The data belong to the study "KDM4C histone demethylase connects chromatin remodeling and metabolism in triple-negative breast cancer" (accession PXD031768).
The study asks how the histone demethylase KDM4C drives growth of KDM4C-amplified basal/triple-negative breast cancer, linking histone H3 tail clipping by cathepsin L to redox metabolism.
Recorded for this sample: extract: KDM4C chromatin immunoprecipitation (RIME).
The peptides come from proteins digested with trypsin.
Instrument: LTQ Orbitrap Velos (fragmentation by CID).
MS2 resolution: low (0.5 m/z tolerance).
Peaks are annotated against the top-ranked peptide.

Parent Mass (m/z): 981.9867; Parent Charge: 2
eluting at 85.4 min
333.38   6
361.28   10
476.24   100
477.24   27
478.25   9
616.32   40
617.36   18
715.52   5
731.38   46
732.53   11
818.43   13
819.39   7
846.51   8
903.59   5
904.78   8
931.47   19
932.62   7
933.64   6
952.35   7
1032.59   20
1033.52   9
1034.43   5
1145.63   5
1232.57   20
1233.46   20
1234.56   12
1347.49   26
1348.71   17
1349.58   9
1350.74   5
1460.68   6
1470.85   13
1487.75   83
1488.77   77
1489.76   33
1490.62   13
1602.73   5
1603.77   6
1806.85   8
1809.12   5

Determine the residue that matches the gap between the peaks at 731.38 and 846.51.
The spacing of 115.13 matches aspartate (D), whose residue mass is 115.03.

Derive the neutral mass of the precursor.
Result 1961.959 Da; calc: (m/z − 1.00728) × 2.

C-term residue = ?
Arginine [R].

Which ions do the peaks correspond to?
616.32 y5; 731.38 y6; 846.51 y7; 1032.59 y8; 1145.63 y9; 1487.75 y12; 1602.73 y13; 361.28 b1; 476.24 b2; 818.43 b5; 931.47 b6; 1232.57 b8; 1347.49 b9; 1460.68 b10; 333.38 a1; 903.59 a6; 477.24 b2 isotope; 617.36 y5 isotope; 732.53 y6 isotope; 819.39 b5 isotope; 932.62 b6 isotope; 1033.52 y8 isotope; 1488.77 y12 isotope; 1603.77 y13 isotope

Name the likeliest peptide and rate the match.
[+229.1629]-MDPMNIWDDIITNR
ID confidence: 0.99
Next best: none found